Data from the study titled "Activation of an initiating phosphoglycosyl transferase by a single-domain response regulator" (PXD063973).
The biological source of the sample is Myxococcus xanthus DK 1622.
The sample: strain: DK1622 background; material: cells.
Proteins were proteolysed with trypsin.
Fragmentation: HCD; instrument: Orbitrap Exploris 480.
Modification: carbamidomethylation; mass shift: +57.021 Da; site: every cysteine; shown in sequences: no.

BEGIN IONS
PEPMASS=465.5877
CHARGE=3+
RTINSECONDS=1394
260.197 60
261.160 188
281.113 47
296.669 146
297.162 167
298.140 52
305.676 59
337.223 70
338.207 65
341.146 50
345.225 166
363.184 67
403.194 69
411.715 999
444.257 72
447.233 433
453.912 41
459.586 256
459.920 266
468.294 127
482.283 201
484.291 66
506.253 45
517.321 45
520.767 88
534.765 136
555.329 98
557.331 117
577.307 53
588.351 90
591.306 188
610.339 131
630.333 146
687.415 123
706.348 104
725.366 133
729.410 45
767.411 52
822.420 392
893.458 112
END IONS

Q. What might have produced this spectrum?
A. QILFAPDQHLGR 0.99

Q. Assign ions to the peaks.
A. 411.715 = y7++; 447.233 = y8++; 822.420 = y7; 459.920 = precursor-NH3+++; 459.586 = precursor-H2O+++; 482.283 = y4; 261.160 = int. LF; 297.162 = y5-NH3++; 345.225 = y3; 725.366 = y6; 610.339 = y5; 893.458 = y8; 555.329 = b5-H2O; 520.767 = y9++; 337.223 = b3-H2O; 363.184 = y6++; 484.291 = b4-H2O; 338.207 = b3-NH3; 305.676 = y5++; 577.307 = y10++; 767.411 = b7-H2O; 341.146 = int. PDQ